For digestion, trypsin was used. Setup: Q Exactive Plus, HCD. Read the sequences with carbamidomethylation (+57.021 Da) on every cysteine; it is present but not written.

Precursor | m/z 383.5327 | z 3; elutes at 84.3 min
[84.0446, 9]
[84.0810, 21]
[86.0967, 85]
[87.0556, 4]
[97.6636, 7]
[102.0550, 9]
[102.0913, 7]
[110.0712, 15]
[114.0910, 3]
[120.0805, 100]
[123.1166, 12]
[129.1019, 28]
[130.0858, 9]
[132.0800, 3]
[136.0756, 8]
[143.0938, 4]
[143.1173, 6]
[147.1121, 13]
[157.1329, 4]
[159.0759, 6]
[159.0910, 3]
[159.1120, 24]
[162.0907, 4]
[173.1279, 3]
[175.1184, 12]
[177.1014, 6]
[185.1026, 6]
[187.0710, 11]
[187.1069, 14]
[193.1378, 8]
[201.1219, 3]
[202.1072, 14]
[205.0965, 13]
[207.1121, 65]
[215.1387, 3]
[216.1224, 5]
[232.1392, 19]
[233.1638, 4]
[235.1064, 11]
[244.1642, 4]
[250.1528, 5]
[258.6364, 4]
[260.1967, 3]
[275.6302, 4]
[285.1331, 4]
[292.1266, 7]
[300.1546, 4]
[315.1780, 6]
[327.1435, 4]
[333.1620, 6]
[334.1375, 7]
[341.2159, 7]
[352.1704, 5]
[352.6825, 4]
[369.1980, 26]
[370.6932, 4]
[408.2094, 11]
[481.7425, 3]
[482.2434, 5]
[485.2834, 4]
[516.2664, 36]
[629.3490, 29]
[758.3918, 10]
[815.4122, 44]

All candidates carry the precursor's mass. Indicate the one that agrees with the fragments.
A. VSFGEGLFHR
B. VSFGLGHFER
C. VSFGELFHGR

Answer C: VSFGELFHGR. b and y ions matched: 8 for A, 6 for B and 13 for C.

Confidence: 99%
Ions assigned: immonium E-18 84.0446, immonium L/I 86.0967, immonium E 102.0550, immonium H 110.0712, immonium F 120.0805, internal GE-28 159.0759, a2 159.1120, y1 175.1184, internal FG-28 177.1014, y3^2+ 185.1026, internal GE 187.0710, b2 187.1069, internal FG 205.0965, internal SF-28 207.1121, y2 232.1392, internal SF 235.1064, y4^2+ 258.6364, internal FH 285.1331, internal SFG 292.1266, internal GEL 300.1546, y5^2+ 315.1780, internal FGE 334.1375, y3-17 352.1704, y3 369.1980, y6-18^2+ 370.6932, y7^2+ 408.2094, y8^2+ 481.7425, y4 516.2664, y5 629.3490, y6 758.3918, y7 815.4122